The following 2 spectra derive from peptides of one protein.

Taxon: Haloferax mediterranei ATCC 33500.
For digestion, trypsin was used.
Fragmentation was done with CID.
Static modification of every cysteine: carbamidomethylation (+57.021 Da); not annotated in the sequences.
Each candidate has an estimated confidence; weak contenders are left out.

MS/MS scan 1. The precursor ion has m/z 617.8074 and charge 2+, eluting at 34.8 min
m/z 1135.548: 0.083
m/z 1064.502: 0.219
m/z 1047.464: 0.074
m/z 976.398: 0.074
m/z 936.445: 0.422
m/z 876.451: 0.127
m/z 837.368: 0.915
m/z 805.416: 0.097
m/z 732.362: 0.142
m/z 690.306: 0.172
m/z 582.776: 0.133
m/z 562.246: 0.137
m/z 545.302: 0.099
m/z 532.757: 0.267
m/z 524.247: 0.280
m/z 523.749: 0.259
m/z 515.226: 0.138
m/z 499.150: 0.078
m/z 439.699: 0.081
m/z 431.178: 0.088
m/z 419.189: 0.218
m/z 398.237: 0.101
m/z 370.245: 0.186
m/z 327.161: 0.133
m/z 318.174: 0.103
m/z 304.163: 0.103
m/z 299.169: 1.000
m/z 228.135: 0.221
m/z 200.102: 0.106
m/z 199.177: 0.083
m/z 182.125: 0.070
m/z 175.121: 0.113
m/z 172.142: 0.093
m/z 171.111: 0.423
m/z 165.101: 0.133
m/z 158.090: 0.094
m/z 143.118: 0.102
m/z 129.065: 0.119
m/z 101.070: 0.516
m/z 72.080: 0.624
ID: VAQVFQEEER (99%)
Matched peaks:
| m/z | ion |
|---|---|
| 72.080 | imm. V |
| 101.070 | imm. Q |
| 143.118 | a2 |
| 158.090 | y1-NH3 |
| 171.111 | b2 |
| 175.121 | y1 |
| 200.102 | internal AQ |
| 228.135 | internal QV |
| 299.169 | b3 |
| 304.163 | y2 |
| 370.245 | a4 |
| 398.237 | b4 |
| 419.189 | y6++ |
| 523.749 | y8-H2O++ |
| 524.247 | y8-NH3++ |
| 532.757 | y8++ |
| 545.302 | b5 |
| 562.246 | y4 |
| 690.306 | y5 |
| 837.368 | y6 |
| 936.445 | y7 |
| 1047.464 | y8-NH3 |
| 1064.502 | y8 |
| 1135.548 | y9 |

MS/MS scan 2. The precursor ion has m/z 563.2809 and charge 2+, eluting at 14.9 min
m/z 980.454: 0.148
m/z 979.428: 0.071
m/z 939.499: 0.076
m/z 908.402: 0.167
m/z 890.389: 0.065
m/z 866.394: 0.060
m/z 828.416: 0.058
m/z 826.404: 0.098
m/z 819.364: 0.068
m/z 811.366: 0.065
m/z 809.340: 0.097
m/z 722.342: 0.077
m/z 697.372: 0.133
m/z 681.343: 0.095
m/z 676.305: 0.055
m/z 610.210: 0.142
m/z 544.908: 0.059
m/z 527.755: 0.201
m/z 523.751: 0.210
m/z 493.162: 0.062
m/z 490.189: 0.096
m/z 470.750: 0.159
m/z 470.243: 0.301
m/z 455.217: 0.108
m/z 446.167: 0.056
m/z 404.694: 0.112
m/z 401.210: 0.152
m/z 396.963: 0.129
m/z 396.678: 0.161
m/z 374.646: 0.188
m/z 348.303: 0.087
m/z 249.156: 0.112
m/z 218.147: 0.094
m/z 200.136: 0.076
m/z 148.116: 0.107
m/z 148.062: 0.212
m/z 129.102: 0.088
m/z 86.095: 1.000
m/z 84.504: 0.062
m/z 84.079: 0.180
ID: ADLENHEVAK (99%)
Matched peaks:
| m/z | ion |
|---|---|
| 84.079 | imm. K-NH3 |
| 86.095 | imm. L/I |
| 129.102 | y1-H2O |
| 200.136 | y2-H2O |
| 218.147 | y2 |
| 404.694 | y7-H2O++ |
| 470.243 | y8++ |
| 527.755 | y9++ |
| 697.372 | y6 |
| 809.340 | b7 |
| 826.404 | y7 |
| 890.389 | b8-H2O |
| 908.402 | b8 |
| 939.499 | y8 |
| 979.428 | b9 |

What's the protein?
ABC transporter substrate-binding protein (HFX_1687, I3R583).

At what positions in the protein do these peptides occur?
VAQVFQEEER (200-209), ADLENHEVAK (320-329).

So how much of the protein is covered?
The sequence coverage is 20 of 404 residues, equal to 5%.